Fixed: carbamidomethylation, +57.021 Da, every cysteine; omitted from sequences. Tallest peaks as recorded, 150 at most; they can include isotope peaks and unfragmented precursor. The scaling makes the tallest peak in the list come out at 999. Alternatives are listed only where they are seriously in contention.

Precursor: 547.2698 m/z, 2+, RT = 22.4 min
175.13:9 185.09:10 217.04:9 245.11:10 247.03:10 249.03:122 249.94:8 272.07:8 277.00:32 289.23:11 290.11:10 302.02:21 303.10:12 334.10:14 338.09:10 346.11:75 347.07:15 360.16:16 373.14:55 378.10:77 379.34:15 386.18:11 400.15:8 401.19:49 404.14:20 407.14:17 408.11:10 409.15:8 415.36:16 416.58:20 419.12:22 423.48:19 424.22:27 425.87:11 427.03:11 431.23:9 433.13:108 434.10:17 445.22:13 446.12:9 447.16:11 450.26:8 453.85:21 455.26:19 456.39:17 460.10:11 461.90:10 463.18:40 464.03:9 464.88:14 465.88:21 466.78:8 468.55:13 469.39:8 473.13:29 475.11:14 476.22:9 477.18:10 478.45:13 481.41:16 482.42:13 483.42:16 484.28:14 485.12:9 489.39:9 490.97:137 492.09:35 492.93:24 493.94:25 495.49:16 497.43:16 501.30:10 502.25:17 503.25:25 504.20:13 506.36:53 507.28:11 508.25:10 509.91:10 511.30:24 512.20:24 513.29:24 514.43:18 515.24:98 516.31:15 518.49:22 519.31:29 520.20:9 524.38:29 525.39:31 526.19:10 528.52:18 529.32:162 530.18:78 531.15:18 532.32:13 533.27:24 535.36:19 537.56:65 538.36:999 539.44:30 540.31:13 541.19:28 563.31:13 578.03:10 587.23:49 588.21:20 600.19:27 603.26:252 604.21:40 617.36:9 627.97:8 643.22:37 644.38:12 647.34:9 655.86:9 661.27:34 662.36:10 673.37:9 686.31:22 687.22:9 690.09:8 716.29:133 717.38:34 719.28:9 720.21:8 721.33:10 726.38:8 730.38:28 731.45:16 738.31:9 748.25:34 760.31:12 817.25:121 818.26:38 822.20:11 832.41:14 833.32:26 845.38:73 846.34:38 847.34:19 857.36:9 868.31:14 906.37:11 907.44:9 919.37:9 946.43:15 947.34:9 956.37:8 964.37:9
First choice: M[Oxidation]TEIGLSGNR
Probability correct: 99%
Not ruled out: -
Modified residues: oxidation on M1
Chemical formula: C43H76N14O17S
Share of listed intensity explained: 52%
Measured neutral mass: 1092.525 Da
Order not fixed by the main ion series: M1-T2, G5-L6, G8-R10
What each peak is: 538.36 -> precursor-H2O++, 603.26 -> y6, 529.32 -> y5-NH3, 490.97 -> b4, 716.29 -> y7, 249.03 -> b2, 433.13 -> y4, 378.10 -> b3, 346.11 -> y3, 845.38 -> y8, 604.21 -> y6 M+1, 463.18 -> a4, 846.34 -> y8 M+1, 643.22 -> b6-H2O, 492.09 -> b4 M+1, 717.38 -> y7 M+1, 661.27 -> b6, 748.25 -> b7, 473.13 -> b4-H2O, 434.10 -> y4 M+1, 644.38 -> b6-H2O M+1, 662.36 -> b6 M+1

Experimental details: Sample conditions: run type: standard; material: synthetic tryptic peptide pool. MS/MS on Orbitrap Fusion ETD, fragmentation by CID. Fragments were measured at unit resolution, so match them within 0.5 m/z. Material: synthetic peptides.